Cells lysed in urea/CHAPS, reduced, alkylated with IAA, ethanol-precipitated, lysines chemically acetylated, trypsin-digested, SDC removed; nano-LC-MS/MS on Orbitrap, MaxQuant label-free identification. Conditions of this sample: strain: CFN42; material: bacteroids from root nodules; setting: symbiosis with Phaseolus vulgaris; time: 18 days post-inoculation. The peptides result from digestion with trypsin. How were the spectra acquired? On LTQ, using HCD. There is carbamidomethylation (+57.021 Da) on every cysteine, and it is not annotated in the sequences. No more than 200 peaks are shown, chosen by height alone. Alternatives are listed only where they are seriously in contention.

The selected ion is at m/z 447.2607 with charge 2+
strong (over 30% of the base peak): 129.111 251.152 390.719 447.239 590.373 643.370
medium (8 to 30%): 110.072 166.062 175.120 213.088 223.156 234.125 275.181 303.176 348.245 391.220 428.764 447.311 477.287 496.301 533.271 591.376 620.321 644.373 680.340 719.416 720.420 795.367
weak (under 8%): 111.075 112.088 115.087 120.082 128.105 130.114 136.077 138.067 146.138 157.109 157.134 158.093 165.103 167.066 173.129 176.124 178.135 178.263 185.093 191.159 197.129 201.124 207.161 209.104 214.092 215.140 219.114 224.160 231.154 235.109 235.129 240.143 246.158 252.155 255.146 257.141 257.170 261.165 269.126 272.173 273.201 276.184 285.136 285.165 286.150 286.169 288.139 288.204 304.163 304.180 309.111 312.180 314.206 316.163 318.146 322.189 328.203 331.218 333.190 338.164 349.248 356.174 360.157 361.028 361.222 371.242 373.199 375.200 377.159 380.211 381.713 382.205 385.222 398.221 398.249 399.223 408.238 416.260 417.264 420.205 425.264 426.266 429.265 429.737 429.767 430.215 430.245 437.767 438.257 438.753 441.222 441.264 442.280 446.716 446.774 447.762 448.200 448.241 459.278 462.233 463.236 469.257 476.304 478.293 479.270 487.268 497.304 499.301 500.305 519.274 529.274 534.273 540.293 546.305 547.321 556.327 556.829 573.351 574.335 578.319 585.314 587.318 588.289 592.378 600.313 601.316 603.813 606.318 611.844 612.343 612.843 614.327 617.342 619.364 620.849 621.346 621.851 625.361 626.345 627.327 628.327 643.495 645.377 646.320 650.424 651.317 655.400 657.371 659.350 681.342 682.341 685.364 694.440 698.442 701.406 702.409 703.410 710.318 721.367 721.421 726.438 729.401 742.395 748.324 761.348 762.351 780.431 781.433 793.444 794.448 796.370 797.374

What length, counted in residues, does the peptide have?
7 amino acid residues.

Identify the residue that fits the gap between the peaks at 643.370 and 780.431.
Observed 137.061, residue mass 137.059, matched to histidine (H).

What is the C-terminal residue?
R, that is, arginine.

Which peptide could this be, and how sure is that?
* IHFAHLR [very strong, 99%]

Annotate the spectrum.
ion	m/z
imm(H)	110.072
imm(H) isotope	111.075
imm(R-NH3)	112.088
imm(F)	120.082
y1-H2O	157.109
y1-NH3	158.093
y1	175.120
y1 isotope	176.124
internal-AH	209.104
internal-FA	219.114
a2	223.156
a2 isotope	224.160
y4-NH3++	240.143
b2	251.152
b2 isotope	252.155
internal-HF-CO	257.141
internal-HF	285.136
y2	288.204
y5++	322.189
internal-HFA	356.174
b3-H2O	380.211
y6-NH3++	382.205
y6++	390.719
y6++ isotope	391.220
b3	398.221
b3 isotope	399.223
y3-NH3	408.238
y3	425.264
y3 isotope	426.266
p-H2O++	438.257
p-NH3++	438.753
a4	441.264
b4	469.257
y4-H2O	478.293
y4-NH3	479.270
y4	496.301
y4 isotope	497.304
a5	578.319
b5	606.318
y5-NH3	626.345
y5	643.370
y5 isotope	644.373
y5 2nd isotope	645.377
y6	780.431
y6 isotope	781.433

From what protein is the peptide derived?
Mannonate dehydratase (uxuAb, Q2K1T3), residues 300 to 306.